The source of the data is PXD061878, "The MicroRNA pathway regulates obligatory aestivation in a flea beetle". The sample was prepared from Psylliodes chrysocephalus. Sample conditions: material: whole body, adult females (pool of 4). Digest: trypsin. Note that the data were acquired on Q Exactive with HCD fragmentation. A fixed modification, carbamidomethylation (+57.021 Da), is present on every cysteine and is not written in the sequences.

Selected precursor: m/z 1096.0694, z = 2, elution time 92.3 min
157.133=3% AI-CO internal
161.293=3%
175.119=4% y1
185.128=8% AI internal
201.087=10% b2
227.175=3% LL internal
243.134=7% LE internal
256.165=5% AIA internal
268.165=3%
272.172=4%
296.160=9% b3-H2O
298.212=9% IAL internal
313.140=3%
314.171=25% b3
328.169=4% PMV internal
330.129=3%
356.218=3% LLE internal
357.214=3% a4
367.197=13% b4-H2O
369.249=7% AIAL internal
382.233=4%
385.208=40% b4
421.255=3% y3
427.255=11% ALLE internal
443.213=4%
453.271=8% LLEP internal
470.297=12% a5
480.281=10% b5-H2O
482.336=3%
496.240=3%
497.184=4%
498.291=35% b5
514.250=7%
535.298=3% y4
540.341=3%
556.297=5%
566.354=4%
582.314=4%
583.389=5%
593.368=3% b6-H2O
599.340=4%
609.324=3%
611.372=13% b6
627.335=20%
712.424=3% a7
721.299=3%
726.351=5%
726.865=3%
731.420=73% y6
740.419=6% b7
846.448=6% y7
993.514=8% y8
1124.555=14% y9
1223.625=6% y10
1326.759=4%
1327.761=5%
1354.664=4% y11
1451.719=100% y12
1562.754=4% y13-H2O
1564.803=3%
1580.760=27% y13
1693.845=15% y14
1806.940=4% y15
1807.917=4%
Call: EAIALLEPMVMFDPVNFVR, 99%
PTMs: none
Precursor error: +1.2 ppm
Explained intensity: 82%
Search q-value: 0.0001
From protein: 26S proteasome non-ATPase regulatory subunit 1 (PSYICH_LOCUS12569, A0A9P0D726)
Precursor neutral mass: 2190.124 Da